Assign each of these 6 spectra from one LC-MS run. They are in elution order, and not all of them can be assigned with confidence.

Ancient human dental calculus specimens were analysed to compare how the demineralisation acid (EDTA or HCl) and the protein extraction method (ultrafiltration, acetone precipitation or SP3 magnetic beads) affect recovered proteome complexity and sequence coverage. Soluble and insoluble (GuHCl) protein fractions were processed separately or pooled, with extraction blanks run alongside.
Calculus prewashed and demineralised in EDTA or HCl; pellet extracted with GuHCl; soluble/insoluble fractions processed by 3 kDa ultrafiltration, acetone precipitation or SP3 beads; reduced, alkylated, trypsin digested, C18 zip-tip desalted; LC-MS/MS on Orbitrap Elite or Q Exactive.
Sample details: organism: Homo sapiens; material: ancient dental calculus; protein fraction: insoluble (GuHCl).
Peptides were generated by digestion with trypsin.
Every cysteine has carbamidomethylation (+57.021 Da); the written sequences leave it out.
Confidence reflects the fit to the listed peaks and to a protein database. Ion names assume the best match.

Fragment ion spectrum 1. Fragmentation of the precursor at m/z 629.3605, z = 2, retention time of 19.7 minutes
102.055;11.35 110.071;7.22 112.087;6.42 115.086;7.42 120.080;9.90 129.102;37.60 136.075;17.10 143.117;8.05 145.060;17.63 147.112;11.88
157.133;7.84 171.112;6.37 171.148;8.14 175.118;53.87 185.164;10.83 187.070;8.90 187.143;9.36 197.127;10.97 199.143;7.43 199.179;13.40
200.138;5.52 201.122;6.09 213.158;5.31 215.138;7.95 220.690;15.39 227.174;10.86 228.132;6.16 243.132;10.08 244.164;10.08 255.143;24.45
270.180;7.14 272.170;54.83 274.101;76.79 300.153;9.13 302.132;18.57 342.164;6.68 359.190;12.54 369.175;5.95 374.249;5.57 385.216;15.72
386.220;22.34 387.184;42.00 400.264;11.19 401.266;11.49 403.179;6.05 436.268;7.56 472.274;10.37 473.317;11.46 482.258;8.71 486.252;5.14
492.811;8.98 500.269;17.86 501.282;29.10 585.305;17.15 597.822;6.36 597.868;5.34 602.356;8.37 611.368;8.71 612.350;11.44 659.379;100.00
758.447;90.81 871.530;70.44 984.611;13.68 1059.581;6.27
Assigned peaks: no ion series assigned
Possible sequences: no confident match
Observed mass: 1256.706 Da

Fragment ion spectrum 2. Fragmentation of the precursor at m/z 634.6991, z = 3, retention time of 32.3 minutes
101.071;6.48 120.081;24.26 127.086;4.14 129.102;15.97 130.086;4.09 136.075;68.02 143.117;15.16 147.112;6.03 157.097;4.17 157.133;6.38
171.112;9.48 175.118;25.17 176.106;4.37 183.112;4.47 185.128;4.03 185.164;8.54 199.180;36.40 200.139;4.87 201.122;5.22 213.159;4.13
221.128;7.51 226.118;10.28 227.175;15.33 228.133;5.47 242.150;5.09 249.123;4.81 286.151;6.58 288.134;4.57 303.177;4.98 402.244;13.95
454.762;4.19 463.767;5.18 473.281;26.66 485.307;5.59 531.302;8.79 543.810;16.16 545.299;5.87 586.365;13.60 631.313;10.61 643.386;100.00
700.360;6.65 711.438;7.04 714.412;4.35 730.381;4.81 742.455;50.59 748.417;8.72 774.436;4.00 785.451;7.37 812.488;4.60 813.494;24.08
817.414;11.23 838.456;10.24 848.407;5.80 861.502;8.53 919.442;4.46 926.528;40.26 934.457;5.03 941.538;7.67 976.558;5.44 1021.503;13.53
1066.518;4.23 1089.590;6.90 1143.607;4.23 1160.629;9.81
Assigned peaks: y1 +R (175.12), y2 +Q (303.18), y3 +V (402.24), y4 +A (473.28), y5 +L (586.37), y6 +G (643.39), y7 +V (742.46), y8 +A (813.49), y9 +Y (976.56), y16++ (838.46), b2 +II (227.18), b7 (711.44), b8 +T (812.49), b9 +N (926.53), b9++ (463.77), b10 +Y (1089.59), b10++ (545.30), b11 +A (1160.63), y2-NH3 (286.15), b9-H2O++ (454.76), b11-NH3 (1143.61), a2 (199.18), int GV-CO (129.10), int AV-CO (143.12), int GV (157.10), int LA-CO (157.13), int AV (171.11), int VT-H2O (183.11), int LA (185.13), int GK(+14.02) (200.14), int VT (201.12), int VQ (228.13), int GLA (242.15), imm(Q) (101.07), imm(Y) (136.08)
Possible sequences:
#1 IIEGK(+14.02)GVTNYAVGLAVQR, probability 0.65
#2 IIE(+14.02)GKGVTNYAVGLAVQR, probability 0.25
These differ only in where the modification sits.
Observed mass: 1901.075 Da

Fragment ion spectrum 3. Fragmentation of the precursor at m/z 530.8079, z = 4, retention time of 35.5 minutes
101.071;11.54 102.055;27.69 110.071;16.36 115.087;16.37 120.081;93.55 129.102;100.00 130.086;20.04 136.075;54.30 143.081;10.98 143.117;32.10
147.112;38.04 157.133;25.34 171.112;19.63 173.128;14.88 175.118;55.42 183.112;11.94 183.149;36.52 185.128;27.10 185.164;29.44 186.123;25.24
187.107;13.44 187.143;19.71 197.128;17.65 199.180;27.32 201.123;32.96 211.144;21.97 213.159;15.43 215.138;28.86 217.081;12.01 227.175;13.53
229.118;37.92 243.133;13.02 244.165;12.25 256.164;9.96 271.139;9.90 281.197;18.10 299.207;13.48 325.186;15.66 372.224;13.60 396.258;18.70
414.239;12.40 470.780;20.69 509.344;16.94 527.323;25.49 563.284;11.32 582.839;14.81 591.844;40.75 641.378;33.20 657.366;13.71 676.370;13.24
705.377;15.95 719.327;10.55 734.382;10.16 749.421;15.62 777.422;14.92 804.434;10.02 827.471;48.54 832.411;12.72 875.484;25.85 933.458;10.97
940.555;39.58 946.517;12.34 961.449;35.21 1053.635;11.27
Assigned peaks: y1 +K (147.11), y3 +PQ (372.22), y5 +RD(+14.02) (657.37), y7 +GI (827.47), y7++ (414.24), y8 +L (940.56), y8++ (470.78), y9 +I (1053.64), y9++ (527.32), y10++ +E (591.84), y11++ +V (641.38), y13++ +SE (749.42), b2 +GK (186.12), b3 +L (299.21), b4 +P (396.26), b5 +I (509.34), y1-H2O (129.10), y1-NH3 (130.09), y10-H2O++ (582.84), b3-H2O (281.20), int PIN (325.19), imm(Q) (101.07), imm(E) (102.06)
Possible sequences:
#1 GKLPINSEVEILGIRD(+14.02)PQK, probability 0.55
#2 GKLPINSEVEILGIR(+14.02)DPQK, probability 0.35
These differ only in where the modification sits.
Observed mass: 2119.202 Da

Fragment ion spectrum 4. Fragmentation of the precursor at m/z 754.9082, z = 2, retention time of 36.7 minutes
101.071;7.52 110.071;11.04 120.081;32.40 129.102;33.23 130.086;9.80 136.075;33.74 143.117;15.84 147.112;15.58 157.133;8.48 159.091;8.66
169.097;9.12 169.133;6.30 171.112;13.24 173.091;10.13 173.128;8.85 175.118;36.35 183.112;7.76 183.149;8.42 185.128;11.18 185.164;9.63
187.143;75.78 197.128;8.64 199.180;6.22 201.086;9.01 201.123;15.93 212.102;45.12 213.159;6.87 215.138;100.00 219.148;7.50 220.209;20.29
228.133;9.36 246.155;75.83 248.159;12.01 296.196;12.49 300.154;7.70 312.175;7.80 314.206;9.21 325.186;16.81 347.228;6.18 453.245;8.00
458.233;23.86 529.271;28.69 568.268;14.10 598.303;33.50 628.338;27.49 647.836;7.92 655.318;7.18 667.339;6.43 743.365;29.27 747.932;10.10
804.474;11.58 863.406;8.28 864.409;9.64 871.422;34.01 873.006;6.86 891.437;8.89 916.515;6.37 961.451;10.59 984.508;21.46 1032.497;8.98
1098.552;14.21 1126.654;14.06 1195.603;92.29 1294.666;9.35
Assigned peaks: y1 +R (175.12), y2 +A (246.16), y4 +PD (458.23), y5 +A (529.27), y6 +V (628.34), y7 +N(+0.98) (743.37), y8 +Q (871.42), y9 +L (984.51), y10 +N (1098.55), y11 +P (1195.60), y11++ (598.30), y12 +V (1294.67), y12++ (647.84), b2 +TI (215.14), b3 +V (314.21), b2-H2O (197.13), b3-H2O (296.20), a2 (187.14), int VA-CO (143.12), int AP (169.10), int VA (171.11), int IV-CO (185.16), int PN (212.10), int IV (213.16), int NL (228.13), int PNL (325.19), int PNLQ (453.25), int PNLQN(+0.98) (568.27), int PNLQN(+0.98)V (667.34), imm(Q) (101.07)
Possible sequences:
#1 TIVPNLQN(+0.98)VAPDAR, probability 0.98
Error: +1.6 ppm | Observed mass: 1507.802 Da

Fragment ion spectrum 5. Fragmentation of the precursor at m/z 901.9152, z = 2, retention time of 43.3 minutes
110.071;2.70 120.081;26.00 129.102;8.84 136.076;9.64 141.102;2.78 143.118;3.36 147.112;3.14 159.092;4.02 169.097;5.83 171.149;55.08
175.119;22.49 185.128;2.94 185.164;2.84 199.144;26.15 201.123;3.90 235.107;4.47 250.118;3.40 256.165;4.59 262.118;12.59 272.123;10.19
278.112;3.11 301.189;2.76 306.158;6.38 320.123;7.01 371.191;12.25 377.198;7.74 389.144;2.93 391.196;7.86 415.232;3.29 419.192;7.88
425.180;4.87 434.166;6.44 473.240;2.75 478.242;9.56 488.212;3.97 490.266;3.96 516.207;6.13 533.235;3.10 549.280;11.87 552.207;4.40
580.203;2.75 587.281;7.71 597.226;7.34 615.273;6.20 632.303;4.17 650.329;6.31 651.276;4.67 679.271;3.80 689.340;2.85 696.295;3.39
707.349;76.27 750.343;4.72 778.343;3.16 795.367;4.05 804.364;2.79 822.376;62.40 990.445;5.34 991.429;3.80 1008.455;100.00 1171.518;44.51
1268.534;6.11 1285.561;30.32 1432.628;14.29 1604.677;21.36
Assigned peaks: no ion series assigned
Possible sequences: unknown
Observed mass: 1801.816 Da

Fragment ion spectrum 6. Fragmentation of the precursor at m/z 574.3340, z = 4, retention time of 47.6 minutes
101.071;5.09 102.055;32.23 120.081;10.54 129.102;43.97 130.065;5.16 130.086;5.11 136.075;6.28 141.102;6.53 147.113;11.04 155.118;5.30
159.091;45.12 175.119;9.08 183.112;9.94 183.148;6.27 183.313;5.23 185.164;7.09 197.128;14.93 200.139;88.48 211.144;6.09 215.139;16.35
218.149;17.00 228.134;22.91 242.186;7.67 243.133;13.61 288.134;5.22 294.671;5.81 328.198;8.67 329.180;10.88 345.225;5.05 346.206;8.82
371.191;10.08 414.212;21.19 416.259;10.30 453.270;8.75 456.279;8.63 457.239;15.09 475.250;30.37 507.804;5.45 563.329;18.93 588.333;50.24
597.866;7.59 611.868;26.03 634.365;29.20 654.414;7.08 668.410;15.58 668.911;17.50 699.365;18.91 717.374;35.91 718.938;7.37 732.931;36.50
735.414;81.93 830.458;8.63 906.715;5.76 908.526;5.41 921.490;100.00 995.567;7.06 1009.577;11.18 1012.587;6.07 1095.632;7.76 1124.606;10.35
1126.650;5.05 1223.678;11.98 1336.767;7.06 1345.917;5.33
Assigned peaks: y1 +K (147.11), y2 +A (218.15), y3 +Q (346.21), y4 +E (475.25), y5 +I (588.33), y5++ (294.67), y6 +E (717.37), y7 +I (830.46), b2 +KL (242.19), b4 +VD (456.28), y1-H2O (129.10), y1-NH3 (130.09), y2-H2O (200.14), y3-H2O (328.20), y3-NH3 (329.18), y4-H2O (457.24), y6-H2O (699.37), int IEQ (371.19), int PLLE (453.27), imm(Q) (101.07), imm(E) (102.06), imm(W) (159.09)
Possible sequences:
#1 KLVDVWLRPLLEIEIEQAK at M+2, probability 0.90
Observed mass: 2293.307 Da (M+2 peak)